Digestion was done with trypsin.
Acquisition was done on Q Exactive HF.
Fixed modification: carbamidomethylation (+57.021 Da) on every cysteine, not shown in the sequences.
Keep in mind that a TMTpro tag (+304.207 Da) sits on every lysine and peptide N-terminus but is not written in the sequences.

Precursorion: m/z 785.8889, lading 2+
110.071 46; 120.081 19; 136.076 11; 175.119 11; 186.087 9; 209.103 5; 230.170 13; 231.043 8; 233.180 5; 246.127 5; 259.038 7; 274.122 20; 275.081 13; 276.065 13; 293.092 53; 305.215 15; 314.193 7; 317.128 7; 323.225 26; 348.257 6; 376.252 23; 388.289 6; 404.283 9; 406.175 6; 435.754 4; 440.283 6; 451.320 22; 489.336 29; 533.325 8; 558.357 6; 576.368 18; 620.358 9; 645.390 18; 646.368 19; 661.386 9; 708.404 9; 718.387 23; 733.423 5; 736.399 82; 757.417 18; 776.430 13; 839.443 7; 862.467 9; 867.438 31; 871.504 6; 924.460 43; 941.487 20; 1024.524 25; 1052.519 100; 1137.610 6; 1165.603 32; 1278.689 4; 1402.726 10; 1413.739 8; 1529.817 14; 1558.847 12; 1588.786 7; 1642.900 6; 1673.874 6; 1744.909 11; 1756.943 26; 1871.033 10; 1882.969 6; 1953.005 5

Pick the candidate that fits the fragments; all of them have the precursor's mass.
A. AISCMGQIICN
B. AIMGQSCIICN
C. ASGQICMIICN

A (AISCMGQIICN). Matched b and y ions: 11 for A, 7 for B and 6 for C.

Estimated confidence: 99%
Peak assignments: 1052.519 -> b7+, 736.399 -> b4+, 293.092 -> y2+, 924.460 -> b6+, 1165.603 -> b8+, 867.438 -> b5+, 489.336 -> b2+, 1024.524 -> a7+, 718.387 -> b4-H2O+, 376.252 -> b1+, 274.122 -> internal IC, 576.368 -> b3+, 305.215 -> whole tag, 276.065 -> y2-NH3+, 275.081 -> y2-H2O+, 186.087 -> internal GQ, 708.404 -> a4+, 839.443 -> a5+, 317.128 -> internal MGQ, 558.357 -> b3-H2O+, 348.257 -> a1+, 1137.610 -> a8+, 406.175 -> y3+, 246.127 -> internal IC-CO, 1278.689 -> b9+